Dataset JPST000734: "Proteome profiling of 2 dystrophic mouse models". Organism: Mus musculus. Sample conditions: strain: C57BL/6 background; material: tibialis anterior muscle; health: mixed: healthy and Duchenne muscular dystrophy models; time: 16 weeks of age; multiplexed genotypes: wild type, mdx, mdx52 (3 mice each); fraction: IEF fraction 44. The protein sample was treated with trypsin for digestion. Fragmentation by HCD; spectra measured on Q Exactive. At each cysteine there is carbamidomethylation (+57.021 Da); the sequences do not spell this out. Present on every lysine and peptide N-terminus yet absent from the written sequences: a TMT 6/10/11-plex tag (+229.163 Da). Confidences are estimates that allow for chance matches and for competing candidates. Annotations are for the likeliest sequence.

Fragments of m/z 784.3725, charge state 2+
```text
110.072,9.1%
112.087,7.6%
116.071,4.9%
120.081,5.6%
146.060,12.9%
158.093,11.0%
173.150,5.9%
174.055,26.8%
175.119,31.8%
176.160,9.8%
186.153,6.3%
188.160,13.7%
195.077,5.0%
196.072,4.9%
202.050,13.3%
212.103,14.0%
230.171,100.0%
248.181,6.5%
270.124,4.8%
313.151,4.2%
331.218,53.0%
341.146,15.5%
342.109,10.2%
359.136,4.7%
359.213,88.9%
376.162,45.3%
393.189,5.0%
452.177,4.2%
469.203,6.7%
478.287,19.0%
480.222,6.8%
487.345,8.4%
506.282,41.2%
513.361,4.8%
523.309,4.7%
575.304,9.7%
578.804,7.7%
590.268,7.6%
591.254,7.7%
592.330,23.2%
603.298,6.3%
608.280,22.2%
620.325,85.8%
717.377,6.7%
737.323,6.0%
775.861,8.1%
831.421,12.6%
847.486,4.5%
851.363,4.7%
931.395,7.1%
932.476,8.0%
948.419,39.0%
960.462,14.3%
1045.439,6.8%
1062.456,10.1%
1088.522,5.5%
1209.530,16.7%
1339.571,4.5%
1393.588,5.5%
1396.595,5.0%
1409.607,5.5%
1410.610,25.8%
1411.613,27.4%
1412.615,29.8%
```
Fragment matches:
immonium R-NH3	112.087
immonium F	120.081
y1-NH3	158.093
y1	175.119
internal-NP	212.103
tag ion	230.171
a1	331.218
internal-PNE	341.146
b1	359.213
y2-NH3	376.162
y2	393.189
internal-PNEQ	469.203
a2	478.287
y3	480.222
b2	506.282
y4-H2O	590.268
y4-NH3	591.254
a3	592.330
b3-NH3	603.298
y4	608.280
b3	620.325
b4	717.377
y5	737.323
parent-NH3²⁺	775.861
b5	831.421
y6	851.363
y7-NH3	931.395
y7	948.419
b6	960.462
y8-NH3	1045.439
y8	1062.456
b7	1088.522
y9	1209.530
Peptide: EFNPNEQSW[Dioxidation]R
Assignment confidence: strong, 90%
Modifications: dioxidation on W9
Formula: C65[13C]4H99N18[15N]O23
Matched intensity: 71%
Bond coverage: 9 of 9
Taxon: Mus musculus